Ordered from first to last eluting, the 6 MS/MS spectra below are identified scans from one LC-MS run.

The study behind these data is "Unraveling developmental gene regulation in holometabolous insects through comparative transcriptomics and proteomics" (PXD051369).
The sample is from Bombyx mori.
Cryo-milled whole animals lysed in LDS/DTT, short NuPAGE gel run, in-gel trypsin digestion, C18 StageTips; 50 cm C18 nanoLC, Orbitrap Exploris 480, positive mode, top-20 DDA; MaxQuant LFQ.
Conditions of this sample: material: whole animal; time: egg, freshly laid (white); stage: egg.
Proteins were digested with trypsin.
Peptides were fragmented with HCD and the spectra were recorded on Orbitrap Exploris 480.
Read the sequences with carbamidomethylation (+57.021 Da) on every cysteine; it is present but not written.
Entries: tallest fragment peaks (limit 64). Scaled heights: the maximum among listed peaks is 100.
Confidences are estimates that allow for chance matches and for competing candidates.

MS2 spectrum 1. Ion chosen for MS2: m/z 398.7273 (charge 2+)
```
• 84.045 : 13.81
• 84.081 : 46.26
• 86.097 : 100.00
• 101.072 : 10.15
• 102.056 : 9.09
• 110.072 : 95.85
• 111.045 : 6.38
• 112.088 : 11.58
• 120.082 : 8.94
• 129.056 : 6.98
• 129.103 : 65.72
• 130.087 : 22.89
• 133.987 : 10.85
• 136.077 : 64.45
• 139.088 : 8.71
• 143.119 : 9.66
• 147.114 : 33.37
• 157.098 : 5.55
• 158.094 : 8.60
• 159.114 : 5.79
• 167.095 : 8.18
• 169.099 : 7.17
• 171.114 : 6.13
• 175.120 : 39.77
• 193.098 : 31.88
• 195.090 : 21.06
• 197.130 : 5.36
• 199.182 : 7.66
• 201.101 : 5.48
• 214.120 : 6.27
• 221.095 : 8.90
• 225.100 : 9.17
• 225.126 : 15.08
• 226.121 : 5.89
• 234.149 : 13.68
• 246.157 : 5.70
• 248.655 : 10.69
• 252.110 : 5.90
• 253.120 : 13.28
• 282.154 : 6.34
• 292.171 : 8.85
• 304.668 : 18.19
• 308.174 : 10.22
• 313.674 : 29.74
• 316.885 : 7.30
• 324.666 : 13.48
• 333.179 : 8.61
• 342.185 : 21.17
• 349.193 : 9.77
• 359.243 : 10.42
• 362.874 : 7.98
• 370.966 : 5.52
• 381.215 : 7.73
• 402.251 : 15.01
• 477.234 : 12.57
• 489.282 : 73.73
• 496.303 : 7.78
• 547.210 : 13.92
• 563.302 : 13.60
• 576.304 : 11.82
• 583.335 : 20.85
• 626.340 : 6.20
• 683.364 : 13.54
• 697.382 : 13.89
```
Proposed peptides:
  LGHSLNR (confidence 95%)
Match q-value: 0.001
Assignments: {"175.120": "y1", "402.251": "y3", "489.282": "y4", "626.340": "y5", "313.674": "y5++", "683.364": "y6", "342.185": "y6++", "171.114": "b2", "308.174": "b3", "158.094": "y1-NH3", "304.668": "y5-H2O++", "333.179": "y6-H2O++", "143.119": "a2", "167.095": "int. GH-CO", "195.090": "int. GH", "225.100": "int. HS", "86.097": "immonium L/I", "110.072": "immonium H", "112.088": "immonium R-NH3"}

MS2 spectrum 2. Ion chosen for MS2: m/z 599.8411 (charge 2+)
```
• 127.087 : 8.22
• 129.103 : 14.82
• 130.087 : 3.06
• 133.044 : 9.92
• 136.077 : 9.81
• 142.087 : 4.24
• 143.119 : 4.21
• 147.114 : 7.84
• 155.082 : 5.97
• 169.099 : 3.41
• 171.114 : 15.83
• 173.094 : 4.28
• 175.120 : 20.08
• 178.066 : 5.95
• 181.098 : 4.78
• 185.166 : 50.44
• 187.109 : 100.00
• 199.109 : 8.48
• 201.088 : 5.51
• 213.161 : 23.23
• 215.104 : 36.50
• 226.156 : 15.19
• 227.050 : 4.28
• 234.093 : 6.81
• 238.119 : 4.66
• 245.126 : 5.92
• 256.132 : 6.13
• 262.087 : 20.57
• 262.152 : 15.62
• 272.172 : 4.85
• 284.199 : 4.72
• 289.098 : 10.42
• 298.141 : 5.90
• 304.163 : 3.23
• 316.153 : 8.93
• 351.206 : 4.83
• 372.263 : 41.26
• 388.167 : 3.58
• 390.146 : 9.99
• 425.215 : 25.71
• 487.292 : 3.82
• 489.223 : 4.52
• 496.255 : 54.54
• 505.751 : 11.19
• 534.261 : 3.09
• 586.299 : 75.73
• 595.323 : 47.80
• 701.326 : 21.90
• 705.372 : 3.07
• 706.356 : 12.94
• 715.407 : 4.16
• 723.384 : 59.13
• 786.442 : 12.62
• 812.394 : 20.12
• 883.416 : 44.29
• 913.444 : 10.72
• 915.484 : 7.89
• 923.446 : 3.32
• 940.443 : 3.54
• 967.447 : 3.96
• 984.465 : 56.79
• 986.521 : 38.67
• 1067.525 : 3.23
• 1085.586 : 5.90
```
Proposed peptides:
  IVAEADIDPKK (confidence 99%)
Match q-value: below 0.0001
Assignments: {"147.114": "y1", "372.263": "y3", "487.292": "y4", "715.407": "y6", "786.442": "y7", "915.484": "y8", "986.521": "y9", "1085.586": "y10", "213.161": "b2", "284.199": "b3", "129.103": "y1-H2O", "130.087": "y1-NH3", "185.166": "a2"}
Likely interfering peptide: DVTCQVAYSR [z=2] - y1 175.120, b2 215.104, y2 262.152, b3 316.153, y3 425.215, y4 496.255, y5 595.323, y6 723.384, y7 883.416, y8 984.465

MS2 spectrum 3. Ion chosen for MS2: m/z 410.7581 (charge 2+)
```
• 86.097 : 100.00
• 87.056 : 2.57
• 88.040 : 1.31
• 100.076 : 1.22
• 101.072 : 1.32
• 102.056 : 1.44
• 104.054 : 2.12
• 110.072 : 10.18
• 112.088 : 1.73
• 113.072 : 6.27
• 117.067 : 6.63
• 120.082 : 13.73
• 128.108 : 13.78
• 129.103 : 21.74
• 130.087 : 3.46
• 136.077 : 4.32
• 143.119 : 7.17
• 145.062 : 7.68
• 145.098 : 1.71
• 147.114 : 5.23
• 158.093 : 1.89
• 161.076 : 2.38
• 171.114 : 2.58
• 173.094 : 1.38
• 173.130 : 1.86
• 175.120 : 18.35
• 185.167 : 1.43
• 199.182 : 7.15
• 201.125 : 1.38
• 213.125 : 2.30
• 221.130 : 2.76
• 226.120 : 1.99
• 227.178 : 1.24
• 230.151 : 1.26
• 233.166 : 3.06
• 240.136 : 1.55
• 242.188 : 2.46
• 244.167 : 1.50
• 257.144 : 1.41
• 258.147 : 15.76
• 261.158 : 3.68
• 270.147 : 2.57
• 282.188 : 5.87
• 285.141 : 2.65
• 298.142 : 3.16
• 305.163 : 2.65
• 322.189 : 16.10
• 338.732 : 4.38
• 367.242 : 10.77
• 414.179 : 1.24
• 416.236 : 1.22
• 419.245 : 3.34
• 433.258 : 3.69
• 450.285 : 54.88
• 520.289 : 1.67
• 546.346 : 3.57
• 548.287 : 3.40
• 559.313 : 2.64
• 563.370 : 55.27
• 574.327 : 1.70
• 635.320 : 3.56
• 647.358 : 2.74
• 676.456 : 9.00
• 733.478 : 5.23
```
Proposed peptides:
  SGLIKFR (confidence 99%)
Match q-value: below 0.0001
Assignments: {"175.120": "y1", "322.189": "y2", "450.285": "y3", "563.370": "y4", "282.188": "y4++", "676.456": "y5", "338.732": "y5++", "733.478": "y6", "367.242": "y6++", "145.062": "b2", "258.147": "b3", "158.093": "y1-NH3", "305.163": "y2-NH3", "433.258": "y3-NH3", "546.346": "y4-NH3", "240.136": "b3-H2O", "117.067": "a2", "230.151": "a3", "143.119": "int. GL-CO", "171.114": "int. GL", "199.182": "int. LI-CO", "227.178": "int. LI", "242.188": "int. IK", "86.097": "immonium L/I", "112.088": "immonium R-NH3", "120.082": "immonium F"}

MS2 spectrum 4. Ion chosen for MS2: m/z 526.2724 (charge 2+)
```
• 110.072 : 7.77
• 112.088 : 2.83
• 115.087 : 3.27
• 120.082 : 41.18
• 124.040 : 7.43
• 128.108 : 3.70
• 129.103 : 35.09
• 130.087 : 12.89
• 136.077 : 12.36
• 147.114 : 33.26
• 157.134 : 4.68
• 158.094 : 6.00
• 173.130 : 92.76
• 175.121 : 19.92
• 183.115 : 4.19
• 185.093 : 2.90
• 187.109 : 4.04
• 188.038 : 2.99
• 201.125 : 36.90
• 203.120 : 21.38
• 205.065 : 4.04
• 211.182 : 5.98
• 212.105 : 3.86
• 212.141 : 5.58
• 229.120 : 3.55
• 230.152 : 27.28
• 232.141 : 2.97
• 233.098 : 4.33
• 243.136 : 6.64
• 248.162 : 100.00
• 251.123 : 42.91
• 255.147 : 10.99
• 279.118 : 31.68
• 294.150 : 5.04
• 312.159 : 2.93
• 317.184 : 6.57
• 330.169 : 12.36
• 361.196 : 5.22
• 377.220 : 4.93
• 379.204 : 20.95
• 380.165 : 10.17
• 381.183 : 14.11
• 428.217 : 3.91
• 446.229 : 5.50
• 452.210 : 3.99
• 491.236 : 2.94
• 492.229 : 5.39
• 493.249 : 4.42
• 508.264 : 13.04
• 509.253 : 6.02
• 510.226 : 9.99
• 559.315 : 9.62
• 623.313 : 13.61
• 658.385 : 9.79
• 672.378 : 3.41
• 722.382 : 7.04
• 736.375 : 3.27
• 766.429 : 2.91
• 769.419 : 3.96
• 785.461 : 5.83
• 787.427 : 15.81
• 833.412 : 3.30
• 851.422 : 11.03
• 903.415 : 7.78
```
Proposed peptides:
  SLEVLESM[Oxidation]K (confidence 99%)
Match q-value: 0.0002
Organism: Bombyx mori
Assignments: {"147.114": "y1", "294.150": "y2", "381.183": "y3", "510.226": "y4", "623.313": "y5", "312.159": "y5++", "722.382": "y6", "851.422": "y7", "201.125": "b2", "330.169": "b3", "129.103": "y1-H2O", "130.087": "y1-NH3", "230.152": "y2-CH4SO", "317.184": "y3-CH4SO", "446.229": "y4-CH4SO", "559.315": "y5-CH4SO", "658.385": "y6-CH4SO", "787.427": "y7-CH4SO", "833.412": "y7-H2O", "183.115": "b2-H2O", "173.130": "a2"}

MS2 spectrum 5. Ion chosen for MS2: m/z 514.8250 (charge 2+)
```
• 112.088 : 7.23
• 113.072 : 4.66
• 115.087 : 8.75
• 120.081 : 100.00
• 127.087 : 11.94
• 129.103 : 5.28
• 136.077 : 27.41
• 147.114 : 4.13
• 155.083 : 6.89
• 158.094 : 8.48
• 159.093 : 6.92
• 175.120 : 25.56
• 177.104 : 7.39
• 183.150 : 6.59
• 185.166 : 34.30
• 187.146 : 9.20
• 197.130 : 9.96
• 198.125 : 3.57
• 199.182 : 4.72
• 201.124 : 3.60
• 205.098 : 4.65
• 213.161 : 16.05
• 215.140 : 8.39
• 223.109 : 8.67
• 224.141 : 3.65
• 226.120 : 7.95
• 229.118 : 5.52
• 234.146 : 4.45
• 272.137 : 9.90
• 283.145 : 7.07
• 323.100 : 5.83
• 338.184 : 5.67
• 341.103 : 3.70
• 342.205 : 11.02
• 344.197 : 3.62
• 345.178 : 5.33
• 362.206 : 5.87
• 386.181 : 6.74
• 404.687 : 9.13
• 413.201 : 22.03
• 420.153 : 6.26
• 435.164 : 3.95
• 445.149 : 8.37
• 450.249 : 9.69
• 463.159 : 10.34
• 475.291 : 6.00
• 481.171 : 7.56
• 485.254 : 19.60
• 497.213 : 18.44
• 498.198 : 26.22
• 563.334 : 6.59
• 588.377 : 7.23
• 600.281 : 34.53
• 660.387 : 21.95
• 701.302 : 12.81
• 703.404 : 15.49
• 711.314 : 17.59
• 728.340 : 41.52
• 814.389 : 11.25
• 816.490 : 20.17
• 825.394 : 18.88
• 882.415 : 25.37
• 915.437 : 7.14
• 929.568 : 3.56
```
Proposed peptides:
  VLIDLLQSK (confidence 99%)
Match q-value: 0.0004
Organism: Bombyx mori
Assignments: {"147.114": "y1", "234.146": "y2", "362.206": "y3", "475.291": "y4", "588.377": "y5", "703.404": "y6", "816.490": "y7", "929.568": "y8", "213.161": "b2", "129.103": "y1-H2O", "344.197": "y3-H2O", "345.178": "y3-NH3", "185.166": "a2"}

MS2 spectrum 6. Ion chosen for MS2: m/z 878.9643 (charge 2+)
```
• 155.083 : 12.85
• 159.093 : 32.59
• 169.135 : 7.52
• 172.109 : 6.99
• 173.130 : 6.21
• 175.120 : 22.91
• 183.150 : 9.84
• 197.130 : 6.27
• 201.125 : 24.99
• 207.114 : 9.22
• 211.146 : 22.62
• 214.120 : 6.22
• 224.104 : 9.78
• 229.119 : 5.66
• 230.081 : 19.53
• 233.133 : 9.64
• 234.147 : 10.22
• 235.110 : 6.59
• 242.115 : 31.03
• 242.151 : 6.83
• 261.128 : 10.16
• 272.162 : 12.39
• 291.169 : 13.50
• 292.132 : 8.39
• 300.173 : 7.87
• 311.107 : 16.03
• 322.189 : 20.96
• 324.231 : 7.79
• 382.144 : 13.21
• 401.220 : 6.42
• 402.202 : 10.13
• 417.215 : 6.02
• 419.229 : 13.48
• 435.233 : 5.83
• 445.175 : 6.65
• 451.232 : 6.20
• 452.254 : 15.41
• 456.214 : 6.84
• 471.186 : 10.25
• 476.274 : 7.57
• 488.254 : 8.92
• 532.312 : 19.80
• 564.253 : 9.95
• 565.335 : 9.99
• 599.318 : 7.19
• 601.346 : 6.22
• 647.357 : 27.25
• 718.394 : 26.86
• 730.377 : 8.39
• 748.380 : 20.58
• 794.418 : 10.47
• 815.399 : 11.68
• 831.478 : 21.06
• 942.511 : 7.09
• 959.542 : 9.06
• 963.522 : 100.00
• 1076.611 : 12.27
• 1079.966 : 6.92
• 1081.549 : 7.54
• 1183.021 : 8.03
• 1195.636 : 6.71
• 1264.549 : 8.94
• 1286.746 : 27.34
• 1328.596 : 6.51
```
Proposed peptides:
  NDPGSPLIPFSGVLESK (confidence 90%)
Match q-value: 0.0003
Assignments: {"234.147": "y2", "476.274": "y4", "963.522": "y9", "1076.611": "y10", "1286.746": "y12", "230.081": "b2", "471.186": "b5", "794.418": "b8", "224.104": "int. PGS-H2O", "242.115": "int. PGS", "292.132": "int. FSG", "324.231": "int. PLI", "452.254": "int. PGSPL", "488.254": "int. PFSGV"}